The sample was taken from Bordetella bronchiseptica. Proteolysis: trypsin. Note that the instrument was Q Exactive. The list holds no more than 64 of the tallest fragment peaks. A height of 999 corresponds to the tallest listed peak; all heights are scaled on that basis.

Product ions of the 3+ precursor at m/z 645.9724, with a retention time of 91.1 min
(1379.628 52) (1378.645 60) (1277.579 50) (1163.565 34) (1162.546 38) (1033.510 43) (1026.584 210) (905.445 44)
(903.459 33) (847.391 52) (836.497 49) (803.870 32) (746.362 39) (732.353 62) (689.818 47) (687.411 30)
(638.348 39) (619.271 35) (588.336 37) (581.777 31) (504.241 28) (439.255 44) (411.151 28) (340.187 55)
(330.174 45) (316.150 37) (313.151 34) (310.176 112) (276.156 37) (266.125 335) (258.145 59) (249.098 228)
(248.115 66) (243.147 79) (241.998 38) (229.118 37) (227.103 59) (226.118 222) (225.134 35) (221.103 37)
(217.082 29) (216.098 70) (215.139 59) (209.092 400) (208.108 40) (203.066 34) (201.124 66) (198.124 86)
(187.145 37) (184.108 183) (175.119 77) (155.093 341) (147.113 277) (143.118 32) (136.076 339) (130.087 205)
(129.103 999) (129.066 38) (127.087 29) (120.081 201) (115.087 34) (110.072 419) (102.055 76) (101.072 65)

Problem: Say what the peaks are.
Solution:
147.113: y1 +K
310.176: y2 +Y
905.445: y6
1033.510: y7 +Q
1162.546: y8 +E
581.777: y8++
1277.579: y9 +D
1378.645: y10 +T
689.818: y10++
746.362: y11++ +I
803.870: y12++ +D
847.391: y13++ +S
243.147: b2 +NK
330.174: b3 +S
129.103: y1-H2O
130.087: y1-NH3
225.134: b2-H2O
226.118: b2-NH3
313.151: b3-NH3
316.150: int. SDI
101.072: Imm-Q
102.055: Imm-E
120.081: Imm-F
136.076: Imm-Y

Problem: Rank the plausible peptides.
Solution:
#1 NKSDITDEQYREFYK - 99%

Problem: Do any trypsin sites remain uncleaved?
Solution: It contains 2, located after K2 and R11.

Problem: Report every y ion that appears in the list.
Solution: y1, y2, y6, y7, y8, y9, y10, y11, y12 and y13.

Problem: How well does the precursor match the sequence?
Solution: That is an error of -2.9 ppm, since the calculated m/z is 645.9743.

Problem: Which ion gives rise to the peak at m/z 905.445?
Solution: The identity of the m/z 905.445 peak is y6: the last 6 residues (YREFYK), charge 1+.